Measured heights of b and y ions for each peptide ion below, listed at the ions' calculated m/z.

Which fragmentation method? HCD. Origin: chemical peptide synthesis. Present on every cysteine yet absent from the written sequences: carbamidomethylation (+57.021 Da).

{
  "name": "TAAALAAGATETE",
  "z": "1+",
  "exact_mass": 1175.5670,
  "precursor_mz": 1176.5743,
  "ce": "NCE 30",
  "mz": [499.2875, 315.1663, 627.3461, 428.2504, 570.3246, 244.1292, 698.3832, 249.1081, 678.2941, 749.3312, 479.1984, 173.0921, 378.1507, 148.0604, 607.2570, 799.4308, 862.4153],
  "ab": [100, 79, 79, 71, 44, 40, 33, 23, 20, 18, 15, 13, 10, 8, 7, 7, 7],
  "assignment": ["b6+", "b4+", "b8+", "b5+", "b7+", "b3+", "b9+", "y2+", "y7+", "y8+", "y4+", "b2+", "y3+", "y1+", "y6+", "b10+", "y9+"]
}

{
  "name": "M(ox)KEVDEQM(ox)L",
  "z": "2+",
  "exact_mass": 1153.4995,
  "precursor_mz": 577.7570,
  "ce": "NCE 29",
  "mz": [279.1373, 876.3768, 512.2097, 438.6920, 504.2487, 619.2756, 748.3182, 276.1376, 405.1802, 407.1959, 132.1019, 1023.4122, 374.6627, 651.2654, 536.2385],
  "ab": [100, 63, 60, 58, 37, 35, 31, 29, 27, 16, 14, 14, 13, 8, 4],
  "assignment": ["y2+", "b7+", "b8++", "b7++", "b4+", "b5+", "b6+", "b2+", "b3+", "y3+", "y1+", "b8+", "b6++", "y5+", "y4+"]
}

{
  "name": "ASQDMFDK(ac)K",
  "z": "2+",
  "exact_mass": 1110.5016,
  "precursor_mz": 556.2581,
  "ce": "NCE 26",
  "mz": [825.3811, 579.3137, 710.3542, 477.2235, 317.2183, 432.2453, 520.7395, 159.0764, 953.4397, 147.1128, 402.1619, 533.2025, 1040.4717, 355.6807, 287.1350, 680.2708],
  "ab": [100, 57, 41, 33, 32, 27, 23, 19, 18, 17, 14, 6, 5, 4, 3, 2],
  "assignment": ["y6+", "y4+", "y5+", "y7++", "y2+", "y3+", "y8++", "b2+", "y7+", "y1+", "b4+", "b5+", "y8+", "y5++", "b3+", "b6+"]
}

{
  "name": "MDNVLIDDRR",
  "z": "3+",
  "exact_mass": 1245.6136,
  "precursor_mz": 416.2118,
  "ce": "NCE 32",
  "mz": [558.2938, 500.7803, 223.6271, 175.1190, 331.2201, 394.2247, 166.1137, 443.7589, 247.0747, 337.6826, 446.2470, 361.1176, 561.2739, 281.1406, 674.3580, 787.4421],
  "ab": [100, 72, 63, 55, 45, 44, 37, 24, 19, 16, 12, 10, 10, 6, 5, 4],
  "assignment": ["y9++", "y8++", "y3++", "y1+", "y2+", "y6++", "y2++", "y7++", "b2+", "y5++", "y3+", "b3+", "y4+", "y4++", "y5+", "y6+"]
}